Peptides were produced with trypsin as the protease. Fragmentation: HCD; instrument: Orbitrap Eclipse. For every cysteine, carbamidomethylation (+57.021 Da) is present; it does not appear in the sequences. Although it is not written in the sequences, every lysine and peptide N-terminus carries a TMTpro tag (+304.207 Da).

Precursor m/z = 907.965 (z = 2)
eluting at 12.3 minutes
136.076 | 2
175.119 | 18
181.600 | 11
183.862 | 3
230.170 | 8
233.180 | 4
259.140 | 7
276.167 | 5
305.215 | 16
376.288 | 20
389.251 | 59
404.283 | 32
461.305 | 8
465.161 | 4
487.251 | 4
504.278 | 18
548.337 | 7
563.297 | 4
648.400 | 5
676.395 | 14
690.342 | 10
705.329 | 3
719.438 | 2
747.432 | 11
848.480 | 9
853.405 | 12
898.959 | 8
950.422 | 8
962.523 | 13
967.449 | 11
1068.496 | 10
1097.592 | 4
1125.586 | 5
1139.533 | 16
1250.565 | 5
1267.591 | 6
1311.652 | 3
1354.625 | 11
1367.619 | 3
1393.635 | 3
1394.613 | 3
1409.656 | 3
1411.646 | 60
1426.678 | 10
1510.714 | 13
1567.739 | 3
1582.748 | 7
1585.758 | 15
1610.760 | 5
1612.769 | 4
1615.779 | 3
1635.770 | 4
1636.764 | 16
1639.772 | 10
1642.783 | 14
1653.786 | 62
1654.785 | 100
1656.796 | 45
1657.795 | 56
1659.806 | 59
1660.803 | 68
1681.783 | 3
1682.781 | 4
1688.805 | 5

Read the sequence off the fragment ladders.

Precursor neutral mass is 1813.915 Da (m/z 907.965, charge state 2+).

y ions read from the C-terminal end; the starting point is water plus a proton (19.018):
y1 175.119: +156.101 = R
y2 276.167: +101.048 = T
y3 389.251: +113.084 = L/I
y4 504.278: +115.027 = D
y(n) 690.342: +186.064 = a gap that fits W, or A + D, or E + G (order open)
y(n) 853.405: +163.063 = Y
y(n) 967.449: +114.044 = N
y(n) 1068.496: +101.047 = T
y(n) 1139.533: +71.037 = A
y(n) 1267.591: +128.058 = Q
y(n) 1354.625: +87.034 = S
y(n) 1411.646: +57.021 = G
Gap from the last y ion to MH+: 403.28 = V with the terminal +304.21

Reading the b ions from the N-terminus, with a proton (1.007) as the start:
b1 404.283: +403.276 = V with the terminal +304.21
b2 461.305: +57.022 = G
b3 548.337: +87.032 = S
b4 676.395: +128.058 = Q
b5 747.432: +71.037 = A
b6 848.480: +101.048 = T
b7 962.523: +114.043 = N
b8 1125.586: +163.063 = Y
b(n) 1311.652: +186.066 = a gap that fits W, or A + D, or E + G (order open)
b(n) 1426.678: +115.026 = D
Delta mass, final b ion to full peptide (MH+ minus water): 370.23 = an unread stretch

Together the steps give VGSQATNY(186.066 Da)DLTR, with each open stretch written as its mass. L = Leu or Ile.

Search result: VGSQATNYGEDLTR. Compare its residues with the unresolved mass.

186.066 Da is GE, whose residues add up to 186.064.
Its calculated mass is 1813.913 Da, and the precursor gives 1813.915.

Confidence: high
Fragment assignments:
m/z 136.076: imm Y
m/z 175.119: y1
m/z 259.140: y2-NH3
m/z 276.167: y2
m/z 305.215: intact tag
m/z 376.288: a1
m/z 389.251: y3
m/z 404.283: b1
m/z 461.305: b2
m/z 465.161: int(YGED)
m/z 487.251: y4-NH3
m/z 504.278: y4
m/z 548.337: b3
m/z 648.400: a4
m/z 676.395: b4
m/z 690.342: y6
m/z 719.438: a5
m/z 747.432: b5
m/z 848.480: b6
m/z 853.405: y7
m/z 898.959: p-H2O 2+
m/z 950.422: y8-NH3
m/z 962.523: b7
m/z 967.449: y8
m/z 1068.496: y9
m/z 1097.592: a8
m/z 1125.586: b8
m/z 1139.533: y10
m/z 1250.565: y11-NH3
m/z 1267.591: y11
m/z 1311.652: b10
m/z 1354.625: y12
m/z 1393.635: y13-H2O
m/z 1394.613: y13-NH3
m/z 1409.656: b11-NH3
m/z 1411.646: y13
m/z 1426.678: b11